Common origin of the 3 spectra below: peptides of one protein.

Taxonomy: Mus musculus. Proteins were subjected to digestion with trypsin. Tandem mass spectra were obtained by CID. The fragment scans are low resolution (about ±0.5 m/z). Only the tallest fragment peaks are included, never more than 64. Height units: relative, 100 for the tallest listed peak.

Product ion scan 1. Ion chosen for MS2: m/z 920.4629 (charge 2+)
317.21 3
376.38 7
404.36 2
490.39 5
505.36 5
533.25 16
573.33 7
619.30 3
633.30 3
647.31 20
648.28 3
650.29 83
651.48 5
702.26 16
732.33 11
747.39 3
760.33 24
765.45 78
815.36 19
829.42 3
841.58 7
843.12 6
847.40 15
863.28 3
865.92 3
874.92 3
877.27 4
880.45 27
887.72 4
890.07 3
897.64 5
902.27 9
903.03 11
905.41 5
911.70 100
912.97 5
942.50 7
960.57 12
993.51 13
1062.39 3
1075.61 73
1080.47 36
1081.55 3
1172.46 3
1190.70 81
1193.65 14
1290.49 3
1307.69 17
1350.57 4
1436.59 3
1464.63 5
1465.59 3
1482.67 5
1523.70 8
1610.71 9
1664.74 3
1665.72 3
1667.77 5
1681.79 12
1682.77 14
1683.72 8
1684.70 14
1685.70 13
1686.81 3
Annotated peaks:
317.21  b1+
404.36  b2+
490.39  y2+
505.36  a3+
533.25  b3+
619.30  a4+
633.30  y3-NH3+
647.31  b4+
648.28  b4+ iso1
650.29  y3+
651.48  y3+ iso1
732.33  a5+
747.39  y4-H2O+
760.33  b5+
765.45  y4+
829.42  b6-H2O+
847.40  b6+
880.45  y5+
911.70  p-H2O++
942.50  b7-H2O+
960.57  b7+
993.51  y6+
1075.61  b8+
1080.47  y7+
1081.55  y7+ iso1
1190.70  b9+
1193.65  y8+
1307.69  y9+
1350.57  b10+
1464.63  b11+
1465.59  b11+ iso1
1523.70  y11+
Candidate: (tmt)-SSENLSLDDC(cam)NK(tmt) - 99%

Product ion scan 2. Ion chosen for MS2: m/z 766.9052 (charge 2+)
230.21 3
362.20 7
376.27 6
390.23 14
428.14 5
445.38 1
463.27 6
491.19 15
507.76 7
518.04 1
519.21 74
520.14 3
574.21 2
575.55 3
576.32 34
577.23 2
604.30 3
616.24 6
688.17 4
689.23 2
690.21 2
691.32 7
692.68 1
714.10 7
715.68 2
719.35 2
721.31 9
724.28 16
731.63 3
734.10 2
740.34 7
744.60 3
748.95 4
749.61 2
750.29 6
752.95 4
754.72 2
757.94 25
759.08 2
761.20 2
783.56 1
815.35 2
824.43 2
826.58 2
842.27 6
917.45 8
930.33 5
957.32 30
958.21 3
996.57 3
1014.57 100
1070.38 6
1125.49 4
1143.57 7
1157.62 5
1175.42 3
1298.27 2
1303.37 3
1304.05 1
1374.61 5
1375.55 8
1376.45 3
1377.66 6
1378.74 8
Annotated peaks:
362.20  a1+
376.27  y1+
390.23  b1+
463.27  y2+
491.19  a2+
507.76  y7++
519.21  b2+
520.14  b2+ iso1
576.32  y3+
577.23  y3+ iso1
616.24  b3+
691.32  y4+
757.94  p-H2O++
842.27  b5+
917.45  y6+
957.32  b6+
958.21  b6+ iso1
996.57  y7-H2O+
1014.57  y7+
1070.38  b7+
1125.49  y8-H2O+
1143.57  y8+
1157.62  b8+
Candidate: (tmt)-C(cam)EPPEDISK(tmt) - 99%

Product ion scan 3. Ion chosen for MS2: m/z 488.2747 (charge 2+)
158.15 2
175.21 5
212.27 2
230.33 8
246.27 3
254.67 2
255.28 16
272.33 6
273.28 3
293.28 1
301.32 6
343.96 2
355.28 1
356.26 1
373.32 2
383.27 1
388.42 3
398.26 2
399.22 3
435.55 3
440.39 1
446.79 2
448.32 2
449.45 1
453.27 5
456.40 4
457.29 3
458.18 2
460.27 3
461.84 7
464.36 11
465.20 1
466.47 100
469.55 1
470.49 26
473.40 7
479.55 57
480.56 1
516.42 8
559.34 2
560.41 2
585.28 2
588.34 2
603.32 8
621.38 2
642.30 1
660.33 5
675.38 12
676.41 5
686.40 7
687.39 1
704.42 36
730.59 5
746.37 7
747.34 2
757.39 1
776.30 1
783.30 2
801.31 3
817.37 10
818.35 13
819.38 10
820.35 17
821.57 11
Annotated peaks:
158.15  y1-NH3+
175.21  y1+
255.28  y2-NH3+
272.33  y2+
301.32  b1+
373.32  y3+
388.42  b2+
460.27  y4+
479.55  p-H2O++
516.42  b3+
588.34  y5+
603.32  b4+
675.38  y6+
676.41  y6+ iso1
686.40  b5-H2O+
704.42  b5+
Candidate: (tmt)-ASQSTPR - 99%

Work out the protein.
MAP7 domain-containing protein 2 (Map7d2, A2AG50).

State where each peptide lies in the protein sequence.
ASQSTPR (57-63), CEPPEDISK (320-328), SSENLSLDDCNK (751-762).

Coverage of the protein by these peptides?
A total of 28 of 781 residues (4%).